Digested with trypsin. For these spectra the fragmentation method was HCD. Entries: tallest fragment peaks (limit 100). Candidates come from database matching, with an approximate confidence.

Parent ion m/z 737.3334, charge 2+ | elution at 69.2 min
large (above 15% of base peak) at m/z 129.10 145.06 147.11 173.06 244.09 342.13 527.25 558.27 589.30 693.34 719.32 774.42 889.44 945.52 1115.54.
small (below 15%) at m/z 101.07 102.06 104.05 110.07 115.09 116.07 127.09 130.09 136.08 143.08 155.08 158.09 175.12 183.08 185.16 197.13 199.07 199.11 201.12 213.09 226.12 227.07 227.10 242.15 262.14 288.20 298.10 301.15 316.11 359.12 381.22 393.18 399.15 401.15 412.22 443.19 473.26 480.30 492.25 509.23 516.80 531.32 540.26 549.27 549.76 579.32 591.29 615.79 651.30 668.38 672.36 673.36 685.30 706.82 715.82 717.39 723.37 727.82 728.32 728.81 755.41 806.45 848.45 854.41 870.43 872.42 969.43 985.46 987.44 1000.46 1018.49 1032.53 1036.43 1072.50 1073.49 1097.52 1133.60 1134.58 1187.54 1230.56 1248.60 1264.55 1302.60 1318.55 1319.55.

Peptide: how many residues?
A total of 13 residues.

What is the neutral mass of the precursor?
M = (m/z − 1.00728) × 2 = 1472.652 Da.

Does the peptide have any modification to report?
Yes, this peptide carries carbamylation on the N-terminus.

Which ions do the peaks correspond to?
y1 +K at 147.11 | y2 +D at 262.14 | y3 +M at 393.18 | y4 +V at 492.25 | y5 +P at 589.30 | y7 +GK at 774.42 | y8 +D at 889.44 | y9 +E at 1018.49 | y10 +P at 1115.54 | y10++ at 558.27 | y11 +D at 1230.56 | y11++ at 615.79 | y12++ +A at 651.30 | b1 +(carb)-E at 173.06 | b2 +A at 244.09 | b3 +D at 359.12 | y1-H2O at 129.10 | y1-NH3 at 130.09 | y8-NH3 at 872.42 | y10-H2O at 1097.52 | y10-H2O++ at 549.27 | y10-NH3++ at 549.76 | a1 at 145.06 | parent-H2O++ at 728.32 | parent-NH3++ at 728.81 | internal PV at 197.13 | internal PE-CO at 199.11 | internal DP at 213.09 | internal PE at 227.10 | internal DGK at 301.15 | internal DPE at 342.13 | internal PEDG at 399.15 | internal PVMD at 443.19 | internal PEDGK at 527.25 | immonium E at 102.06 | immonium M at 104.05

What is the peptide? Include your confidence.
(carb)-EADPEDGKPVMDK [confident]

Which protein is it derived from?
Calpastatin (CAST, P20810), residues 445 to 457.

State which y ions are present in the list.
y1, y2, y3, y4, y5, y7, y8, y9, y10, y11 and y12.

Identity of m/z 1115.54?
m/z 1115.54 is labelled y10, which refers to the last 10 residues (PEDGKPVMDK), charge 1+.